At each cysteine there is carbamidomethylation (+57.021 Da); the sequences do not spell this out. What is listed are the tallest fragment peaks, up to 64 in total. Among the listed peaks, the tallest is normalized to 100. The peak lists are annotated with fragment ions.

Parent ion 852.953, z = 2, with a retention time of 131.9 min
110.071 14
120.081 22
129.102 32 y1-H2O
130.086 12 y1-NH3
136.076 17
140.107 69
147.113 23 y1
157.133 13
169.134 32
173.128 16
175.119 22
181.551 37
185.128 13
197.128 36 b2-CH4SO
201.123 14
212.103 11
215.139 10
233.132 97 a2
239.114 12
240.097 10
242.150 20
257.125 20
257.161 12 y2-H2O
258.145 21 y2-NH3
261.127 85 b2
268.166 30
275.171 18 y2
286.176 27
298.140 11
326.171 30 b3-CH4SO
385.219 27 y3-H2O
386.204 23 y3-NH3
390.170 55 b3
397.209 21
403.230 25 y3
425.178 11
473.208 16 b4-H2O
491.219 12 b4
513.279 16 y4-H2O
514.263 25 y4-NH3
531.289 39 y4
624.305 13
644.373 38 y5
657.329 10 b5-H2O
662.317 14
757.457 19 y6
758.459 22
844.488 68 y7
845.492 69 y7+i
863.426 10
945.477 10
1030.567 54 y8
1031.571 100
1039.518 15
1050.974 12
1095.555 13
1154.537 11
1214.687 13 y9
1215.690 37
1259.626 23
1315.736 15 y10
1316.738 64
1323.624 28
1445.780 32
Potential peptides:
1) M(ox)LETK(prop)WSLLQQQK - 90%
Share of listed intensity explained: 51%; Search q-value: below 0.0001; Protein's organism: Homo sapiens; Order taken from the database: M1-L2

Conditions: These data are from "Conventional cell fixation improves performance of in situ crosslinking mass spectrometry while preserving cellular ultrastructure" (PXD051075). The study's record names Escherichia coli and Homo sapiens. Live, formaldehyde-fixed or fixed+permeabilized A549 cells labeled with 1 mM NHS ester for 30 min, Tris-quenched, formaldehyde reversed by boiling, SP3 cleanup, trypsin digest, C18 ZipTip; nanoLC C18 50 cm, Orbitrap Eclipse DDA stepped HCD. Conditions of this sample: strain: A549; material: cells; treatment: no fixation; dose: 1 mM labeling reagent; time: 30 min labeling; medium: Ham's F-12K with 10% FBS. The peptides come from proteins digested with trypsin. Spectra were acquired by HCD fragmentation; the instrument was Orbitrap Eclipse.